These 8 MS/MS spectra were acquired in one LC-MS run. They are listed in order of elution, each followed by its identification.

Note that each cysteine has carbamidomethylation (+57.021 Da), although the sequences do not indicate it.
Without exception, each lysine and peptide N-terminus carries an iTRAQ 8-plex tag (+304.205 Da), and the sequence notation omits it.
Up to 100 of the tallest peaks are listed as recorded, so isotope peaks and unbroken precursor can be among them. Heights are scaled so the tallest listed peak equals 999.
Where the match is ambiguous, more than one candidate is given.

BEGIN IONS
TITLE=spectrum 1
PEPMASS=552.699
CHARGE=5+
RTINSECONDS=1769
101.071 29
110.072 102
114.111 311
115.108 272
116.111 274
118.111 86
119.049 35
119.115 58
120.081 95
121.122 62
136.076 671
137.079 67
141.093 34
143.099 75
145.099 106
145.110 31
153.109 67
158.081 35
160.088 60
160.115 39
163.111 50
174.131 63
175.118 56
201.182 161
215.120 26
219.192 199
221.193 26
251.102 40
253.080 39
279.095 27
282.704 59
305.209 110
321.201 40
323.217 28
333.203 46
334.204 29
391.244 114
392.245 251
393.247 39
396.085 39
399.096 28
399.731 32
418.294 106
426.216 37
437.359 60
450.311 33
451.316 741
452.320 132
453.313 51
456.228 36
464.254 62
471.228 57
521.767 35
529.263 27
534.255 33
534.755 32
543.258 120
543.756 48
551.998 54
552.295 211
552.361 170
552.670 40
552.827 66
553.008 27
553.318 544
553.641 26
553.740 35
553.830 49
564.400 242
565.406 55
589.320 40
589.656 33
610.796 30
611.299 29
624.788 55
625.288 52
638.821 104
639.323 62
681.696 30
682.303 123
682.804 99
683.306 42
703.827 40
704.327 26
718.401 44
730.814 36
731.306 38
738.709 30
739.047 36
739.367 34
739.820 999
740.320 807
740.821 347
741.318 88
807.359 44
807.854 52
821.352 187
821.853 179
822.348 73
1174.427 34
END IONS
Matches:
1. LQGDFEGKPHDEAPLRGER, probability 90%
Ion assignments:
114.11 reporter
116.11 reporter
115.11 reporter
305.21 tag ion
418.29 b1
638.82 y11++
110.07 H immonium
118.11 reporter
464.25 y8++
639.32 y11++ iso1
121.12 reporter
119.12 reporter
175.12 y1
718.40 b4
589.32 y13+++
426.22 y11+++
739.05 y17+++ iso1
521.77 y9++
589.66 y13+++ iso1
399.73 y7++
738.71 y17+++
101.07 Q immonium

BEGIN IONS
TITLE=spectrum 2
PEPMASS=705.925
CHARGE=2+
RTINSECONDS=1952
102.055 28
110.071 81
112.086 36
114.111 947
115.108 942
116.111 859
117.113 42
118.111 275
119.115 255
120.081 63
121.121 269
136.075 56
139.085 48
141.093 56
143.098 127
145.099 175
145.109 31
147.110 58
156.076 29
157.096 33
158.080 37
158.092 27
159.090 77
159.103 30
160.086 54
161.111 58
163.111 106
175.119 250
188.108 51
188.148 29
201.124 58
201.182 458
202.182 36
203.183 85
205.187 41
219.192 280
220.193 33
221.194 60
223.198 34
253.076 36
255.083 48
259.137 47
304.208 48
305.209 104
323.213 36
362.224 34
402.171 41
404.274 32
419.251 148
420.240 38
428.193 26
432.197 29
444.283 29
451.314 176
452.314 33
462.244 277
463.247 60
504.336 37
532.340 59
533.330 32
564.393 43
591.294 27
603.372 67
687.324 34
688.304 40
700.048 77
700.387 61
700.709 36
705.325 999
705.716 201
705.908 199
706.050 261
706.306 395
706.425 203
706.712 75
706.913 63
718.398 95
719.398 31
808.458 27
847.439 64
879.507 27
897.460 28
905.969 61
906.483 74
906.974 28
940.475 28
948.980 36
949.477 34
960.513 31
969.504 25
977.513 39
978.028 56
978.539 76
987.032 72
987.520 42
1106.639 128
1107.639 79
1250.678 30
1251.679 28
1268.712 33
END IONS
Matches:
1. NLADEIK, probability 99%
Ion assignments:
114.11 reporter
115.11 reporter
116.11 reporter
118.11 reporter
121.12 reporter
119.12 reporter
451.31 y1
419.25 b1
305.21 tag ion
718.40 b4
603.37 b3
847.44 b5
700.39 b4-H2O
532.34 b2
564.39 y2
117.11 reporter
504.34 a2
452.31 y1 iso1
719.40 b4 iso1
960.51 b6
102.06 E immonium
808.46 y4
879.51 y5

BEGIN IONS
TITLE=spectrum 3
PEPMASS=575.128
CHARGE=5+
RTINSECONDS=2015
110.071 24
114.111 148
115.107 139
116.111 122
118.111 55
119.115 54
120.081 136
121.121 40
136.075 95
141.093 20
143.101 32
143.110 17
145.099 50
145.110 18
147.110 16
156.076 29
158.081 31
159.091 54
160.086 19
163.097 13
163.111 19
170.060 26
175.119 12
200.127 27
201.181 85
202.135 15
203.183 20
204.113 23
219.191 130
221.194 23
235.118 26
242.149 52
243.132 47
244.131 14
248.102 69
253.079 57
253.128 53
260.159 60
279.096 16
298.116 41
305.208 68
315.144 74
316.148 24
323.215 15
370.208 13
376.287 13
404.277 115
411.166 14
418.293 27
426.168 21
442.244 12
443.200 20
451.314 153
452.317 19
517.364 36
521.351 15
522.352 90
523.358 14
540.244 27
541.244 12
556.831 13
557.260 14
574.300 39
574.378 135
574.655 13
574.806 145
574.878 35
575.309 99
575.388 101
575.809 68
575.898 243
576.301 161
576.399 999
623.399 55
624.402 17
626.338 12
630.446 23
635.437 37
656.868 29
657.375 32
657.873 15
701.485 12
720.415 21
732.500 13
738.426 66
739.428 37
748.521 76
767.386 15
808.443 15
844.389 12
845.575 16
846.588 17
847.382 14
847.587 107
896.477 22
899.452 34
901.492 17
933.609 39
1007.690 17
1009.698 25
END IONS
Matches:
1. M[Oxidation]IKDAEVFADEDKK, probability 90%
Ion assignments:
451.31 y1
114.11 reporter
115.11 reporter
116.11 reporter
305.21 tag ion
118.11 reporter
119.12 reporter
121.12 reporter
657.38 y6++
656.87 b6++
452.32 y1 iso1
657.87 y6++ iso1
556.83 b4++

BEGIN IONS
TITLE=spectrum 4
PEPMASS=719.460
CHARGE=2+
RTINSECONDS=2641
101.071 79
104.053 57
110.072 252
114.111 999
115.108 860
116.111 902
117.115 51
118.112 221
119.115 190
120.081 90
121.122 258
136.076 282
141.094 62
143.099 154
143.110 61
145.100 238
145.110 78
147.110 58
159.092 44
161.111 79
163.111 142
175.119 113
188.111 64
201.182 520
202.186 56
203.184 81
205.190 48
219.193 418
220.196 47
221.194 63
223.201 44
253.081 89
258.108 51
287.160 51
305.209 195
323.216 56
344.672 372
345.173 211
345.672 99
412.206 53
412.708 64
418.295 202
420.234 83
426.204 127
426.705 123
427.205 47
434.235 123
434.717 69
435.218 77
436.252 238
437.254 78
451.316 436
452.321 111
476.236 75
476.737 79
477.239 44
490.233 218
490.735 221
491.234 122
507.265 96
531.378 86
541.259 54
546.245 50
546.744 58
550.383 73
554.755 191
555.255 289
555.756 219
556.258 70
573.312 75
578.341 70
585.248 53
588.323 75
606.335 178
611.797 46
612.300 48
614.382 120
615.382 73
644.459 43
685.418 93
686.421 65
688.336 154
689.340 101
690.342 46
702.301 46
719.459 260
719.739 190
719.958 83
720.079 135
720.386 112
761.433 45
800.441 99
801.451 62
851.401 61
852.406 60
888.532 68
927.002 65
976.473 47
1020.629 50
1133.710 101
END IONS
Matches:
1. LLLEDVK, probability 90%
Ion assignments:
114.11 reporter
116.11 reporter
115.11 reporter
451.32 y1
719.46 precursor++
121.12 reporter
118.11 reporter
418.30 b1
305.21 tag ion
119.12 reporter
452.32 y1 iso1
531.38 b2
719.96 precursor++ iso1
550.38 y2
888.53 b5
117.12 reporter
1020.63 y6
644.46 b3
Probable second peptide in the scan: MHDYQELMDAYK (3+), giving b2 573.31, y2 614.38, y3 685.42, b3 688.34, y4 800.44, b4 851.40

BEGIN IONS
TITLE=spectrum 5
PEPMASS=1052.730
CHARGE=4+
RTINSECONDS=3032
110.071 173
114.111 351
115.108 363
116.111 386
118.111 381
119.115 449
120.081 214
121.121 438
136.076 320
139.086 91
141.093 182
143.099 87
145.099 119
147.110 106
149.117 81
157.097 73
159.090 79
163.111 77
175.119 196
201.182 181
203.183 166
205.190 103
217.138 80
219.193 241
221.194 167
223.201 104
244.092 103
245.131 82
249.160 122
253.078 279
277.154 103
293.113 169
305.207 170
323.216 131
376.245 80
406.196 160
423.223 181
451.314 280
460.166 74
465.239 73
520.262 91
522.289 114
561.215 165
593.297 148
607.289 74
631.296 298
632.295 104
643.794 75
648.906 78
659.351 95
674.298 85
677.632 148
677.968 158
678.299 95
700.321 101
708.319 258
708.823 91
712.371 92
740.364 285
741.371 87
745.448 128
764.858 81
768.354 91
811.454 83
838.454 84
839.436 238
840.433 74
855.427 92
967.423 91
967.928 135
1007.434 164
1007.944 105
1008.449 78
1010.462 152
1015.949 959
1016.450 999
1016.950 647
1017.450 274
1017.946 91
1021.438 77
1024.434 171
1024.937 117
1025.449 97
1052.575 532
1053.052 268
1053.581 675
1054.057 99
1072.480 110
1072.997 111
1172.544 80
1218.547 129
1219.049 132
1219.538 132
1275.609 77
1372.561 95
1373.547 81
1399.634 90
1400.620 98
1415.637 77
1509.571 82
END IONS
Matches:
1. CGAFVTTDGGELM[Oxidation]LYELPPVEVHSCDQNHPCQAR, probability 90%
Ion assignments:
1016.45 y17++ iso1
1015.95 y17++
1016.95 y17++ iso2
119.12 reporter
121.12 reporter
116.11 reporter
118.11 reporter
115.11 reporter
114.11 reporter
136.08 Y immonium
631.30 y5
740.36 b4
1017.45 y17++ iso3
839.44 b5
175.12 y1
423.22 int PPVE
110.07 H immonium
1007.43 y17-NH3++
406.20 int LYE
677.97 y17+++ iso1
1010.46 y8
677.63 y17+++
593.30 b3
967.93 y16++ iso1
1219.05 y20++ iso1
1218.55 y20++
522.29 int PPVEV
1072.48 y18++
1007.94 y17-NH3++ iso1
632.30 y5 iso1
244.09 int GGE
659.35 int PPVEVH
678.30 y17+++ iso2
1372.56 y11
712.37 a4
768.35 y6
967.42 y16++
1399.63 b11
741.37 b4 iso1
1509.57 y12
1008.45 y17-NH3++ iso2
840.43 b5 iso1
465.24 b1

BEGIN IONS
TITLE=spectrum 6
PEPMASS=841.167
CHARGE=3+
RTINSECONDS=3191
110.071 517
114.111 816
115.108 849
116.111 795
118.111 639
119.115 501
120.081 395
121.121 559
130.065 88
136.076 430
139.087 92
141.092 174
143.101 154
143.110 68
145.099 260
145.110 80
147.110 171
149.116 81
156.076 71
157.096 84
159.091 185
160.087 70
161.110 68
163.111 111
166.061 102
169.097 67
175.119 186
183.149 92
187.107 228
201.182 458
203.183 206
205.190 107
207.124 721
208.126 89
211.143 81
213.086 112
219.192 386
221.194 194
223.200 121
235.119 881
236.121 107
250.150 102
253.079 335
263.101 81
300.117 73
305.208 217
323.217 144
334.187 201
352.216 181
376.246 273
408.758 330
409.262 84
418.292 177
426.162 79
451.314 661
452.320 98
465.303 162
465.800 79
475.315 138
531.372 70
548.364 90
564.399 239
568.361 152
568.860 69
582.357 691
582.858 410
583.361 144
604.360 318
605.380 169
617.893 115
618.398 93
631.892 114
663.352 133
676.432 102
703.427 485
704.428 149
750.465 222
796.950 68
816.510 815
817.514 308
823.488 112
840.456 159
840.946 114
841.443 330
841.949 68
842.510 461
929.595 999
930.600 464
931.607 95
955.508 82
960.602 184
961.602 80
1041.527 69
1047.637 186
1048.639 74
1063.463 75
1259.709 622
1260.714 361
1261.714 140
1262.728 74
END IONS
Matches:
1. AVEVLLPHVPDSPIGELK, probability 99%
Ion assignments:
929.60 b6
115.11 reporter
114.11 reporter
816.51 b5
116.11 reporter
582.36 b8++
451.31 y1
118.11 reporter
1259.71 y9
121.12 reporter
110.07 H immonium
119.12 reporter
703.43 b4
930.60 b6 iso1
582.86 b8++ iso1
1260.71 y9 iso1
604.36 b3
817.51 b5 iso1
376.25 b1
564.40 y2
750.47 y4
334.19 int PHV
1047.64 y7
960.60 y6
704.43 b4 iso1
583.36 b8++ iso2
1261.71 y9 iso2
475.32 b2
631.89 b9++
452.32 y1 iso1
931.61 b6 iso2
961.60 y6 iso1
1262.73 y9 iso3
1048.64 y7 iso1
300.12 int PDS
796.95 y12++

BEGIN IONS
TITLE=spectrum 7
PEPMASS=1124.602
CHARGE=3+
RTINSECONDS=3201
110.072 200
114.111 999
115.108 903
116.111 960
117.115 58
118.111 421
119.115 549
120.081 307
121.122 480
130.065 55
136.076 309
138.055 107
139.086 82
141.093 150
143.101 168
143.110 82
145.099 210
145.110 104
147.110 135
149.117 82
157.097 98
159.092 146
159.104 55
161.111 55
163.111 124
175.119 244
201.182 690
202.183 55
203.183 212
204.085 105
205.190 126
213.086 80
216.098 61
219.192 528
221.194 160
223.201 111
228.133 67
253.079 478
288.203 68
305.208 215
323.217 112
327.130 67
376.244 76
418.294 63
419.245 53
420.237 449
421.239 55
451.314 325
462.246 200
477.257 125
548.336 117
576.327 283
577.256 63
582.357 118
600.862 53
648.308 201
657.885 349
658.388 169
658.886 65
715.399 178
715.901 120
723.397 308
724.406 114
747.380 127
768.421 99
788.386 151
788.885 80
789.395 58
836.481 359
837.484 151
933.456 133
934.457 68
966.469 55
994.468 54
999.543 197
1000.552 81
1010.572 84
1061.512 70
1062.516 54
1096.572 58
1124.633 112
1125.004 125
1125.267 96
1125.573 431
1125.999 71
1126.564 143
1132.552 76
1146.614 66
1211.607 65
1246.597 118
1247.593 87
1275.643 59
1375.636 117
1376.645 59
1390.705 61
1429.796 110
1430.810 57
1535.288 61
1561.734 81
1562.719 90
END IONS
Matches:
1. DGVFIYFEDNAGVIVNNKGEMK, probability 99%
Ion assignments:
114.11 reporter
116.11 reporter
115.11 reporter
119.12 reporter
121.12 reporter
420.24 b1
118.11 reporter
836.48 b5
657.89 y6++
451.31 y1
136.08 Y immonium
723.40 b4
576.33 b3
999.54 b6
658.39 y6++ iso1
837.48 b5 iso1
477.26 b2
582.36 y2
548.34 a3
724.41 b4 iso1
768.42 y4
1000.55 b6 iso1
228.13 int AGV
1146.61 b7
658.89 y6++ iso2
1275.64 b8
117.12 reporter
421.24 b1 iso1
600.86 y5++

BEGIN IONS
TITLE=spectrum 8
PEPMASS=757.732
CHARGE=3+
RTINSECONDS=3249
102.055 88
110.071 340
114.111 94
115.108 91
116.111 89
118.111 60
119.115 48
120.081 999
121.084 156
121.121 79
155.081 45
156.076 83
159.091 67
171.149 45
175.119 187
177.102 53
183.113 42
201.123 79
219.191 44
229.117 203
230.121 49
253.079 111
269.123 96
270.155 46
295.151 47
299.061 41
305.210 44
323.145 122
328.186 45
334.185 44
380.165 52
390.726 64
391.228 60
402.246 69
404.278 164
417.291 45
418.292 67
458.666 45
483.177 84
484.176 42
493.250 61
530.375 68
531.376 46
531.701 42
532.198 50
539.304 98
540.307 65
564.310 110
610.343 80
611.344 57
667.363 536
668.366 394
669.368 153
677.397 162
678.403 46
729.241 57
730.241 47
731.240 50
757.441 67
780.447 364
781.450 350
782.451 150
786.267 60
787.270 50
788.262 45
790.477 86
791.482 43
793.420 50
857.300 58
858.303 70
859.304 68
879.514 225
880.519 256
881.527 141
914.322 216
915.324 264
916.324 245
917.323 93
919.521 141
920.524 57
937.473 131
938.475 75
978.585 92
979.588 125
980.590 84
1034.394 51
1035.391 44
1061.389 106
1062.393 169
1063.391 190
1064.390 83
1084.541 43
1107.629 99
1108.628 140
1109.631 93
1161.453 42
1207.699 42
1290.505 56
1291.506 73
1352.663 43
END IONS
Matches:
1. VCLIEPGNFGSGTELFAR, probability 90%
Ion assignments:
175.12 y1
404.28 b1
677.40 b3
919.52 b5
937.47 y9
564.31 b2
114.11 reporter
115.11 reporter
116.11 reporter
102.06 E immonium
790.48 b4
121.12 reporter
938.48 y9 iso1
118.11 reporter
920.52 b5 iso1
793.42 y7
119.12 reporter
678.40 b3 iso1
305.21 tag ion
791.48 b4 iso1
1084.54 y10
1352.66 y13

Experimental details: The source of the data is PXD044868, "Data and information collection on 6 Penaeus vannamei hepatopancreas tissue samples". Origin (species): Penaeus vannamei. Experimental condition: material: hepatopancreas; treatment: white spot syndrome virus infection; time: 12 h post infection. The peptides result from digestion with trypsin. Measured on Q Exactive HF.